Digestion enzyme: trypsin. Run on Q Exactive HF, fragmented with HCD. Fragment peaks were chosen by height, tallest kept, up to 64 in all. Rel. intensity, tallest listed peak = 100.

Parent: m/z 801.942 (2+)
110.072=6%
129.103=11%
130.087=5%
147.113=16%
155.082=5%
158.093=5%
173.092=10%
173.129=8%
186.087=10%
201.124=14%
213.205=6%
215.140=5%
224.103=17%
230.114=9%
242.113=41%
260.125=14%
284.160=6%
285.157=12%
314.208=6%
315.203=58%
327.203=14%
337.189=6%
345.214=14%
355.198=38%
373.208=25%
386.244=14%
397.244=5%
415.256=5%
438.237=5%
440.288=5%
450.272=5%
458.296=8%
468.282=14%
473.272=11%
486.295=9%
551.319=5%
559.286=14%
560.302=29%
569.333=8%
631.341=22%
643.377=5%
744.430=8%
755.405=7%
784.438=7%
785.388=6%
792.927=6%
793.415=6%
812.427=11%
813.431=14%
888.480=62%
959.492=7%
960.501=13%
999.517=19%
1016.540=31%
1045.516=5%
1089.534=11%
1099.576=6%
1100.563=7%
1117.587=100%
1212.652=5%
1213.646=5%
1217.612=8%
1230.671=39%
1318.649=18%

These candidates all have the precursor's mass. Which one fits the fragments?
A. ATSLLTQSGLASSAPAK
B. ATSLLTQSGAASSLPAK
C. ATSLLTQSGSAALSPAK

The peptide is ATSLLTQSGLASSAPAK (A). Count of matched b and y ions: 15 for A, 12 for B and 12 for C.

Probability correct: 0.99
Matched peaks: y1 +K (147.113); y3 +PA (315.203); y4 +A (386.244); y5 +S (473.272); y6 +S (560.302); y7 +A (631.341); y8 +L (744.430); y10 +SG (888.480); y11 +Q (1016.540); y12 +T (1117.587); y13 +L (1230.671); b2 +AT (173.092); b3 +S (260.125); b4 +L (373.208); b5 +L (486.295); y1-H2O (129.103); y1-NH3 (130.087); y2-NH3 (201.124); y11-NH3 (999.517); y12-H2O (1099.576); y12-NH3 (1100.563); y13-H2O (1212.652); y13-NH3 (1213.646); b2-H2O (155.082); b3-H2O (242.113); b4-H2O (355.198); b5-H2O (468.282); b6-H2O (569.333); a4 (345.214); a5 (458.296); prec-H2O 2+ (792.927); LT internal (215.140); TQ internal (230.114); SLL internal (314.208); TSLL internal (415.256)